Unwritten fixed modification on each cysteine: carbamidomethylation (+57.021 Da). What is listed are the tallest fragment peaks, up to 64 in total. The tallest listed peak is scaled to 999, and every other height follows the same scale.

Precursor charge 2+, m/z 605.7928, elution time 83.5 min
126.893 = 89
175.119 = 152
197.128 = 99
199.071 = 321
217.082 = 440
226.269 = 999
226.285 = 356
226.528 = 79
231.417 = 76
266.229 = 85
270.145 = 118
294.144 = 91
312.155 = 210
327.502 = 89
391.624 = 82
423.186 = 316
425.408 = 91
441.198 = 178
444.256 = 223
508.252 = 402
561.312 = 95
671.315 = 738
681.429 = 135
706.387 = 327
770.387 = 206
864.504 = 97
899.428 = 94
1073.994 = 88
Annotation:
- y5, 671.315
- y4, 508.252
- y6-CH4SO, 706.387
- b4-H2O, 423.186
- y4-CH4SO, 444.256
- b3, 312.155
- y6, 770.387
- b4, 441.198
- y1, 175.119
- a2, 197.128
- y7, 899.428
- b3-H2O, 294.144
Candidate sequences: {"(-17.03)-QLSEVYSVM(+15.99)R": "very high, 99%"}
Formula: C52H83N13O18S
Monoisotopic mass: 1209.5700 Da
Mass error: +0.9 ppm
Bond coverage: 5 of 9
Protein match: Eukaryotic translation initiation factor 3 subunit A (CHLRE_13g564250v5, A0A2K3CZ51)
Taxon: Chlamydomonas reinhardtii
Neutral mass: 1209.571 Da
Residues whose order the peaks leave open: Q1-S3, S7-M9

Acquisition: Species listed for the study: Synechocystis sp. PCC 6803 and Chlamydomonas reinhardtii. Proteins were subjected to digestion with trypsin. Fragmentation was carried out by HCD.